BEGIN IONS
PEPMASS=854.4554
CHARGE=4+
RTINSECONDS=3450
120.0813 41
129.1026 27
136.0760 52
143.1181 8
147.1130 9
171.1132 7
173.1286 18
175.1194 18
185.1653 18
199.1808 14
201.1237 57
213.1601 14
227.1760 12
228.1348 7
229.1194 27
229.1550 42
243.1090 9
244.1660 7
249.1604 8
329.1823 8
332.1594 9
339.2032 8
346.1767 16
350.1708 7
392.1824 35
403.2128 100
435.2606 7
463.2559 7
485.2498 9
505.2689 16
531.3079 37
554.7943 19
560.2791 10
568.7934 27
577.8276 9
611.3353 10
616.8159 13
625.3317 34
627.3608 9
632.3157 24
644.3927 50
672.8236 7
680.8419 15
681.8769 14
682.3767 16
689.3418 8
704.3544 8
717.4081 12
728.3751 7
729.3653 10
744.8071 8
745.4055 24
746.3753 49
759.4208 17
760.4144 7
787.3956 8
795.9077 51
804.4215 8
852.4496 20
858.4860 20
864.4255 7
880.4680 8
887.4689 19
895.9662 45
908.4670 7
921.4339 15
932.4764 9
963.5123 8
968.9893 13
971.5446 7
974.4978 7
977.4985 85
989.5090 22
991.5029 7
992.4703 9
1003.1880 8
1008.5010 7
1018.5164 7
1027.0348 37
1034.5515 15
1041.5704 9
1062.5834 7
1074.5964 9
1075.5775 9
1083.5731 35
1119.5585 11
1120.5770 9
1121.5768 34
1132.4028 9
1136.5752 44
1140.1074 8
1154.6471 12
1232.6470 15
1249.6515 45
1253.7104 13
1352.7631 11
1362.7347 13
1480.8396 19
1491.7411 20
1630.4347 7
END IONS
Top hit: DLYIKNGQGFILVYSLVNQQSFQDIKPMR
Est. probability: 99%
Close rivals: none close
Mods: none
Monoisotopic mass: 3413.7806 Da
Mass error: +3.5 ppm
Order taken from the database: D1-L2, K5-G7, P27-M28
Assigned peaks:
  175.1194 y1
  403.2128 y3
  531.3079 y4
  644.3927 y5
  759.4208 y6
  887.4689 y7
  1034.5515 y8
  1121.5768 y9
  689.3418 y11^2+
  1491.7411 y12
  746.3753 y12^2+
  795.9077 y13^2+
  852.4496 y14^2+
  895.9662 y15^2+
  977.4985 y16^2+
  1027.0348 y17^2+
  1140.1074 y19^2+
  760.4144 y19^3+
  229.1194 b2
  392.1824 b3
  505.2689 b4
  804.4215 b7
  932.4764 b8
  989.5090 b9
  1136.5752 b10
  568.7934 b10^2+
  1249.6515 b11
  625.3317 b11^2+
  1362.7347 b12
  681.8769 b12^2+
  1083.5731 b19^2+
  627.3608 y5-NH3
  680.8419 y11-NH3^2+
  968.9893 y16-NH3^2+
  1018.5164 y17-NH3^2+
  787.3956 b7-NH3
  1119.5585 b10-NH3
  560.2791 b10-NH3^2+
  1232.6470 b11-NH3
  616.8159 b11-NH3^2+
  201.1237 a2
  185.1653 int. LV-CO
  199.1808 int. IL-CO
  213.1601 int. LV
  227.1760 int. IL
  243.1090 int. NQ
  332.1594 int. VYS-H2O
  350.1708 int. VYS
  463.2559 int. LVYS
  120.0813 imm. F
  136.0760 imm. Y
  682.3767 b12^2+ isotope

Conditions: Species: Homo sapiens. Digested with trypsin. The fragments were produced by HCD.